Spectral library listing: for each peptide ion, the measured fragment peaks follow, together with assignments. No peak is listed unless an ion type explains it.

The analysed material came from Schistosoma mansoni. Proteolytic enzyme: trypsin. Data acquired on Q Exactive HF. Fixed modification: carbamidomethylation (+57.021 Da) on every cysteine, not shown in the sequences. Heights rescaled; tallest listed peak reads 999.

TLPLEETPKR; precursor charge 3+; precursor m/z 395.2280
(84.044; 49) <Imm-E-H2O>
(84.081; 99) <Imm-K-NH3>
(86.097; 999) <Imm-L/I>
(102.055; 19) <Imm-E>
(112.087; 15) <Imm-R-NH3>
(158.092; 51) <y1-NH3>
(175.119; 337) <y1>
(187.144; 531) <a2>
(197.128; 33) <b2-H2O>
(215.139; 106) <b2>
(340.186; 15) <PLE internal>
(400.266; 44) <y3>
(501.314; 40) <y4>
(630.356; 105) <y5>
(741.386; 32) <y6-H2O>
(759.397; 314) <y6>
(872.480; 179) <y7>
Match probability: 99%